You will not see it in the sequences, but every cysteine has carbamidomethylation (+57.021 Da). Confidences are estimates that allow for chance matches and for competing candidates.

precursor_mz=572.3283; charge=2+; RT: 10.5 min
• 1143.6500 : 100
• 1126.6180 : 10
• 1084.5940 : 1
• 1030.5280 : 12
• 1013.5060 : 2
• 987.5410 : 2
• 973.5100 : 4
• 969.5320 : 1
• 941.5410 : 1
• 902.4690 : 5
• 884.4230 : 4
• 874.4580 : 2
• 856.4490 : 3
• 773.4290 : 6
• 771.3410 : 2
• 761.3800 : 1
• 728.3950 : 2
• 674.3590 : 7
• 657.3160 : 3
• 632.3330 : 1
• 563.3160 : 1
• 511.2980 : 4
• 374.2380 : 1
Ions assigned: y5 632.3330 | y6 761.3800 | y7 874.4580 | y8 987.5410 | b6 728.3950 | b7 856.4490 | b8 969.5320 | a8 941.5410 | precursor-H2O²⁺ 563.3160 | precursor 1143.6500
First choice: RLLESEQLR (fairly confident, 90%)
PTMs: none | Matched intensity: 66% | Backbone bonds with an ion: 7 of 8 | Species: Mus musculus | Observed mass: 1142.642 Da | Residues the ladder does not order: S5-E6
Probably co-isolated: IGAEVYHNLK (2+), giving y3 374.2380 | y4 511.2980 | y5 674.3590 | y6 773.4290 | b8 884.4230 | y7 902.4690 | y8 973.5100 | y9 1030.5280

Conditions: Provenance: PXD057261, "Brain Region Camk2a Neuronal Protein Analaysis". Sample from Mus musculus. Recorded for this sample: extract: BONCAT-labelled protein enrichment (DBCO beads). Peptides were produced with trypsin as the protease. Measurements were performed with timsTOF Pro as the instrument.